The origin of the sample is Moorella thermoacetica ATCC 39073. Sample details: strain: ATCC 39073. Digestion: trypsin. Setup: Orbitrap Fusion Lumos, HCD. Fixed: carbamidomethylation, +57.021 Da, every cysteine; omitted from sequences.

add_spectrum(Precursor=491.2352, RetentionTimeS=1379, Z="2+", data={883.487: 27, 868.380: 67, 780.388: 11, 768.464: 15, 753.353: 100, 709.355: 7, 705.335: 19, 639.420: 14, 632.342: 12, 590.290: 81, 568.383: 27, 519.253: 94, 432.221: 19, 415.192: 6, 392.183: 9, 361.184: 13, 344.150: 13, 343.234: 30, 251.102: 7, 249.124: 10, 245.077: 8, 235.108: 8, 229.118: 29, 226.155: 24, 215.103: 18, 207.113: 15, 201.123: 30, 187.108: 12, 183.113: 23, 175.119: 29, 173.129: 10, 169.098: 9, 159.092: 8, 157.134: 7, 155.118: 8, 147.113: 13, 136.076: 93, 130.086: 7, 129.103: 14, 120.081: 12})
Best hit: LDYASAGER
Est. probability: 99%
Chemical formula: C41H64N12O16 | Calculated monoisotopic mass: 980.4563 Da | Error: -0.5 ppm | Cleavages seen: 7 of 8 | Stretches of unproven order: G7-E8
Assignments:
Imm-Y: 136.08
y1: 175.12
a2: 201.12
int. YA-CO: 207.11
b2: 229.12
int. YA: 235.11
y3: 361.18
b3: 392.18
y4-NH3: 415.19
y4: 432.22
y5: 519.25
y6: 590.29
y7: 753.35
y8: 868.38